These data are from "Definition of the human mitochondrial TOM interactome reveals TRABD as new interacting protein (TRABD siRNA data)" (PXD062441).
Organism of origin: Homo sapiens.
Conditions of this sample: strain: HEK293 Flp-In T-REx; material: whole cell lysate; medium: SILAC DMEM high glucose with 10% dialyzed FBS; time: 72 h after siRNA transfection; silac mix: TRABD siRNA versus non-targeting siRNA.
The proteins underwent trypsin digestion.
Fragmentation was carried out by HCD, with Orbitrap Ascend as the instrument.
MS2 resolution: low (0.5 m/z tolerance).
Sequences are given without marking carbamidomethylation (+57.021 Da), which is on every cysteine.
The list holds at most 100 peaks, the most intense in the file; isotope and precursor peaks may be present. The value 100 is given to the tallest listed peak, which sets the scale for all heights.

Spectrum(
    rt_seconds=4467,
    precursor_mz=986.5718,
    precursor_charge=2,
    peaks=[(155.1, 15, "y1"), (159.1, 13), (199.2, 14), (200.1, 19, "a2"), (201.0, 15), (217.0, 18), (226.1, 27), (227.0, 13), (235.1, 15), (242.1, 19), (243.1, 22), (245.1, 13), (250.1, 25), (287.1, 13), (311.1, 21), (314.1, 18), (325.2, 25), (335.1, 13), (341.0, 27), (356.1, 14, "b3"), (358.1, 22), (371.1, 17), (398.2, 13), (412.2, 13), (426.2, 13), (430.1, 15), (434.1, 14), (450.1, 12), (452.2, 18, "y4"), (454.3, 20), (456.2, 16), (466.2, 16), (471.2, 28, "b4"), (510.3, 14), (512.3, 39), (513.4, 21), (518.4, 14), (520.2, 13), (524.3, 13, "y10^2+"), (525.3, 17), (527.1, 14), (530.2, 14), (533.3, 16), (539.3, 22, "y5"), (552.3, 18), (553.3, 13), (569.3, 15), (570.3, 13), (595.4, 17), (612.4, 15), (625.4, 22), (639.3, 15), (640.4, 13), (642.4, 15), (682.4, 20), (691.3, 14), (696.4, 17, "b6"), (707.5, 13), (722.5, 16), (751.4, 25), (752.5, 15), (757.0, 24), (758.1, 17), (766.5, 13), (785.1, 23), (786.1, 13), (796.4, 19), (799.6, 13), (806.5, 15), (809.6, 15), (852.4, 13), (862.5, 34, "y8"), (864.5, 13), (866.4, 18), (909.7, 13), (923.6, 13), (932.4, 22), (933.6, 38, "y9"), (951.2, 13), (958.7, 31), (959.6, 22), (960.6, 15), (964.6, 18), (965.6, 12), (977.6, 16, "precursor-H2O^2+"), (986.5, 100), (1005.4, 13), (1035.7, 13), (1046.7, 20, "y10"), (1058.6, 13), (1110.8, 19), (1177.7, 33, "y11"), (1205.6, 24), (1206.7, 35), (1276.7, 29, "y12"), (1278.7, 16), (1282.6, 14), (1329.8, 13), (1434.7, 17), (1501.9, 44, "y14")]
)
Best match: INQDPQVMLAPLISIALK(+8) (0.98)
Precursor mass error: -1.4 ppm; Intensity explained: 19%; Bonds covered: 10 of 17; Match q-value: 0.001; Source protein: Phosphoglucomutase-1 (PGM1, P36871); Precursor neutral mass: 1971.129 Da